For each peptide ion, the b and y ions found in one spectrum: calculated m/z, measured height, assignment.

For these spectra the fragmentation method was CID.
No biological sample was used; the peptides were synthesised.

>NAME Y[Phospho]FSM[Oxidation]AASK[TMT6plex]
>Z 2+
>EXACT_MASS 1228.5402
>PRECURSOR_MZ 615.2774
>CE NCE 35
MZ | height (%) | Annotation
376.276 | 40 | y1
376.712 | 9 | y5^2
391.105 | 14 | b2
420.228 | 28 | y6^2
463.308 | 100 | y2
478.137 | 10 | b3
493.763 | 2 | y7^2
534.345 | 57 | y3
605.382 | 44 | y4
625.173 | 4 | b4
696.210 | 33 | b5
752.417 | 13 | y5
767.247 | 59 | b6
839.449 | 19 | y6
854.279 | 15 | b7

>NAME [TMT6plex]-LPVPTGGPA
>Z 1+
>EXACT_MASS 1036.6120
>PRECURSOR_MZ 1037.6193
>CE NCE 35
MZ | height (%) | Annotation
301.151 | 1 | y4
343.254 | 19 | b1
402.198 | 2 | y5
440.307 | 11 | b2
499.251 | 96 | y6
539.375 | 89 | b3
598.320 | 4 | y7
636.428 | 1 | b4
695.372 | 100 | y8
737.476 | 17 | b5
794.497 | 21 | b6
851.519 | 48 | b7
948.572 | 3 | b8

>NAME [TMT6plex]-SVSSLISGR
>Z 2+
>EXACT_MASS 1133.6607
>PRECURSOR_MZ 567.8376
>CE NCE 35
MZ | height (%) | Annotation
175.119 | 10 | y1
232.140 | 4 | y2
316.690 | 2 | y6^2
317.202 | 29 | b1
319.172 | 8 | y3
416.271 | 21 | b2
432.257 | 9 | y4
503.303 | 15 | b3
545.341 | 14 | y5
590.335 | 32 | b4
632.373 | 16 | y6
703.419 | 100 | b5
719.405 | 49 | y7
816.503 | 85 | b6
818.473 | 42 | y8
903.535 | 27 | b7
960.556 | 21 | b8

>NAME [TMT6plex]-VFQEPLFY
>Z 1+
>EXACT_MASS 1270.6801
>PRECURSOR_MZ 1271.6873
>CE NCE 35
MZ | height (%) | Annotation
476.307 | 10 | b2
539.286 | 4 | y4
604.366 | 25 | b3
733.408 | 95 | b4
830.461 | 9 | b5
943.545 | 38 | b6
1090.613 | 100 | b7

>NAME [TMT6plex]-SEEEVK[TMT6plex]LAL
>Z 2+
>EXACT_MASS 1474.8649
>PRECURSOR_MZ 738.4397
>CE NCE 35
MZ | height (%) | Annotation
317.202 | 4 | b1
446.245 | 10 | b2
575.287 | 14 | b3
580.342 | 71 | y8^2
637.374 | 93 | b7^2
672.892 | 100 | b8^2
673.481 | 21 | y4
704.330 | 24 | b4
772.549 | 14 | y5
803.398 | 12 | b5
901.592 | 13 | y6
1030.635 | 14 | y7
1159.677 | 7 | y8
1160.656 | 2 | b6

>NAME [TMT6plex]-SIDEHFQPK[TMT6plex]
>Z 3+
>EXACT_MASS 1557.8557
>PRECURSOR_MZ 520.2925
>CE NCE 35
MZ | height (%) | Annotation
374.731 | 1 | y4^2
376.276 | 9 | y1
406.211 | 62 | b5^2
443.261 | 7 | y5^2
473.328 | 100 | y2
479.745 | 24 | b6^2
507.782 | 37 | y6^2
543.775 | 47 | b7^2
545.313 | 76 | b3
601.387 | 15 | y3
674.356 | 18 | b4
748.456 | 14 | y4
811.415 | 14 | b5
958.483 | 3 | b6

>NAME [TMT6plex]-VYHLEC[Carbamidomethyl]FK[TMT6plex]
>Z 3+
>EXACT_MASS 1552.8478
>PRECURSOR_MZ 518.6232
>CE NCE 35
MZ | height (%) | Annotation
188.642 | 1 | y1^2
262.176 | 3 | y2^2
315.184 | 55 | b3^2
329.239 | 3 | b1
342.191 | 19 | y3^2
371.726 | 37 | b4^2
376.276 | 41 | y1
406.712 | 4 | y4^2
436.247 | 100 | b5^2
463.254 | 10 | y5^2
492.302 | 22 | b2
523.344 | 28 | y2
531.784 | 1 | y6^2
589.797 | 6 | b7^2
629.361 | 80 | b3
683.375 | 76 | y3
742.445 | 18 | b4
812.417 | 36 | y4
871.488 | 5 | b5
925.501 | 5 | y5

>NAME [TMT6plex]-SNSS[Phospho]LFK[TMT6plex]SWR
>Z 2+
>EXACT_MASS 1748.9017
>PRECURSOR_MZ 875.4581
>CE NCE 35
MZ | height (%) | Annotation
317.202 | 3 | b1
361.198 | 9 | y2
431.245 | 9 | b2
448.230 | 23 | y3
518.277 | 6 | b3
533.324 | 1 | y6^2
651.847 | 2 | b7^2
660.339 | 3 | y8^2
685.276 | 5 | b4
695.363 | 1 | b8^2
717.361 | 5 | y9^2
788.402 | 21 | b9^2
798.360 | 18 | b5
805.488 | 100 | y4
945.428 | 8 | b6
952.557 | 19 | y5
1065.641 | 31 | y6
1232.639 | 2 | y7
1302.686 | 17 | b7
1319.671 | 2 | y8
1389.718 | 1 | b8
1433.714 | 1 | y9
1575.797 | 6 | b9

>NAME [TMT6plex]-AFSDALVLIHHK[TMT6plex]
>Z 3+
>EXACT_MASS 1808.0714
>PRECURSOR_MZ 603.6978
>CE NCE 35
MZ | height (%) | Annotation
257.171 | 14 | y2^2
301.207 | 2 | b1
376.276 | 55 | y1
382.242 | 6 | y4^2
438.784 | 6 | y5^2
448.276 | 2 | b2
488.319 | 5 | y6^2
513.335 | 100 | y2
535.308 | 1 | b3
544.861 | 2 | y7^2
637.893 | 1 | y9^2
648.879 | 39 | b10^2
650.394 | 69 | y3
681.409 | 2 | y10^2
717.409 | 22 | b11^2
721.372 | 20 | b5
754.943 | 3 | y11^2
763.478 | 13 | y4
834.456 | 36 | b6
876.562 | 6 | y5
933.524 | 31 | b7
975.630 | 1 | y6
1046.608 | 25 | b8
1159.751 | 21 | y8
1296.751 | 1 | b10